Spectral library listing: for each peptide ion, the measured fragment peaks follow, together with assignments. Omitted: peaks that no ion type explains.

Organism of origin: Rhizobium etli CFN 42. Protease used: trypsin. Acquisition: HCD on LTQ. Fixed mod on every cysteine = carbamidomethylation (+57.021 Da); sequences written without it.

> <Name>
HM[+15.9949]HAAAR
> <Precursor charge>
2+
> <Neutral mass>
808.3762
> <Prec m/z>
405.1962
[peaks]
110.072  100 immonium H
175.119  37 y1
221.104  30 b2-CH4SO
285.103  8 b2
317.194  9 y3
336.667  9 y6++
373.197  68 p-CH4SO++
388.231  30 y4
525.289  85 y5
608.329  47 y6-CH4SO
672.324  14 y6
END
Confidence: almost certain

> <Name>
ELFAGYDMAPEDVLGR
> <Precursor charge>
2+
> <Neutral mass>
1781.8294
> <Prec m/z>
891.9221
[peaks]
120.081  35 immonium F
136.076  7 immonium Y
169.098  4 internal-AP
175.119  11 y1
191.118  6 internal-FA-CO
215.140  31 a2
219.113  9 internal-FA
225.124  8 b2-H2O
232.141  9 y2
243.135  39 b2
276.135  8 internal-FAG
336.120  4 internal-GYD
345.225  8 y3
372.194  19 b3-H2O
390.203  16 b3
407.157  9 internal-AGYD
443.231  9 b4-H2O
444.294  20 y4
500.252  10 b5-H2O
559.322  8 y5
611.304  5 internal-PEDVLG
768.393  4 y7-NH3
778.341  3 b7-H2O
785.417  100 y7
856.455  50 y8
987.496  54 y9
1084.513  5 y10-H2O
1102.523  77 y10
1265.587  33 y11
1322.609  85 y12
1393.646  42 y13
1540.713  10 y14
END
Confidence: almost certain

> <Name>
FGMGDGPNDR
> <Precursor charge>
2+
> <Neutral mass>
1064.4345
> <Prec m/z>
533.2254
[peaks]
120.081  58 immonium F
161.075  5 internal-GM-CO
175.120  36 y1
177.103  11 a2
189.070  7 internal-GM
205.098  29 b2
304.097  6 internal-MGD
361.118  4 internal-GMGD
431.181  7 y8++
501.243  15 y4
508.188  3 b5
558.265  89 y5
673.292  25 y6
712.303  5 y7-H2O
730.313  100 y7
861.355  29 y8
918.376  58 y9
END
Confidence: almost certain

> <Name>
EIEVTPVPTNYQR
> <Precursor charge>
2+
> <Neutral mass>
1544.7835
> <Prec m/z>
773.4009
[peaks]
169.134  3 internal-PV-CO
175.119  5 y1
183.113  3 internal-VT-H2O
197.129  10 internal-PV
201.124  5 internal-VT
215.140  15 a2
225.124  10 b2-H2O
229.119  5 internal-EV
243.135  10 b2
298.177  2 internal-VTP
312.156  8 internal-EVT-H2O
330.166  4 internal-EVT
354.167  12 b3-H2O
372.177  20 b3
389.697  3 y6++
443.251  3 a4
453.236  3 b4-H2O
471.246  6 b4
538.281  2 y9++
554.283  7 b5-H2O
572.294  4 b5
761.360  4 y6-NH3
778.386  36 y6
877.454  3 y7
957.482  3 y8-NH3
974.507  100 y8
1075.555  37 y9
1174.624  13 y10
1303.667  6 y11
END
Confidence: almost certain